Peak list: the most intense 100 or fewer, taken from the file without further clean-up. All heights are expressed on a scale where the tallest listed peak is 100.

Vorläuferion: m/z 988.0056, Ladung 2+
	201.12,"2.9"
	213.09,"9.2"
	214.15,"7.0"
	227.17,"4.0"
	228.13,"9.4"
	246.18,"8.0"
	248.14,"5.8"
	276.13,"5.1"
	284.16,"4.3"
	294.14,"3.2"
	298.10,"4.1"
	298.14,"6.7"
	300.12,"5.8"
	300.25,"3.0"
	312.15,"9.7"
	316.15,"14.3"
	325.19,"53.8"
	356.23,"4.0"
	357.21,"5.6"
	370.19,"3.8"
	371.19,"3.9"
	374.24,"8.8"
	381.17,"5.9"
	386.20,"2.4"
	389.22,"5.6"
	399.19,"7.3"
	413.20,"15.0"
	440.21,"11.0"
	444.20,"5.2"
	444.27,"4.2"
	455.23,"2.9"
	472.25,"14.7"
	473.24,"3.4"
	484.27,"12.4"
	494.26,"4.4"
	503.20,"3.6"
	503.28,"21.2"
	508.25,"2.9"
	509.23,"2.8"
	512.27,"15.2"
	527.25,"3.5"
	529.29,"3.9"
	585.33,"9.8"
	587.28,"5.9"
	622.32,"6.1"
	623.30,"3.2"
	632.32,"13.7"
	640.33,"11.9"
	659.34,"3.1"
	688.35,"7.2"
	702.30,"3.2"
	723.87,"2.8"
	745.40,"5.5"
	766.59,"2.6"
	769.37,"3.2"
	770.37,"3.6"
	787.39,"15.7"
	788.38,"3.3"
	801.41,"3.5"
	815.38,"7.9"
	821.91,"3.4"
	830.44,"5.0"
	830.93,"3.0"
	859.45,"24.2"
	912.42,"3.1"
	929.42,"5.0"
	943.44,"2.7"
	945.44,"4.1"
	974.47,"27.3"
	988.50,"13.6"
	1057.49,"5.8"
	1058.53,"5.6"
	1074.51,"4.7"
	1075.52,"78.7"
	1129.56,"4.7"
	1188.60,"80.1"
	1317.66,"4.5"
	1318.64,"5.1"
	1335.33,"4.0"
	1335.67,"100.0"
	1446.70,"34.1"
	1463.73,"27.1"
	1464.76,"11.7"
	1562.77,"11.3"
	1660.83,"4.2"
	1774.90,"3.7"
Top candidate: LSDPVQFLTDNLEEQVK
Confidence: 0.99
Formula: C87H139N21O31
Precursor mass error: +1.0 ppm
Matched intensity: 78%
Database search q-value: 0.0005
Assignments: 201.12 [b2]; 213.09 [DP internal]; 228.13 [VQ internal]; 246.18 [y2]; 248.14 [QF-28 internal]; 276.13 [QF internal]; 298.14 [b3-18]; 300.12 [SDP internal]; 312.15 [DPV internal]; 316.15 [b3]; 325.19 [PVQ internal]; 356.23 [y3-18]; 357.21 [y3-17]; 374.24 [y3]; 389.22 [QFL internal]; 399.19 [SDPV internal]; 413.20 [b4]; 440.21 [DPVQ internal]; 472.25 [PVQF internal]; 484.27 [a5]; 494.26 [b5-18]; 503.28 [y4]; 512.27 [b5]; 585.33 [PVQFL internal]; 622.32 [b6-18]; 623.30 [b6-17]; 632.32 [y5]; 640.33 [b6]; 659.34 [y11-18^2]; 745.40 [y6]; 770.37 [b7-17]; 787.39 [b7]; 821.91 [y14-17^2]; 859.45 [y7]; 974.47 [y8]; 1075.52 [y9]; 1188.60 [y10]; 1317.66 [y11-18]; 1318.64 [y11-17]; 1335.67 [y11]; 1446.70 [y12-17]; 1463.73 [y12]

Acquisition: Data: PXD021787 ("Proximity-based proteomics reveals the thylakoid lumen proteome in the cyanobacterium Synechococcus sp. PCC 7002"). The study covers Synechococcus sp. and Picosynechococcus sp. PCC 7002. The sample: strain: PCC 7002; material: cells; medium: A+ medium, 37 °C, continuous light; treatment: biotin-phenol 2.5 mM 30 min then H2O2 10 mM 1 min (APEX2 labelling); extract: streptavidin enrichment of biotinylated proteins, on-bead trypsin digest. Enzyme used for proteolysis: trypsin. Instrument used: Q Exactive HF-X. Fragments with a clear isotope pattern were recalculated as singly charged ions.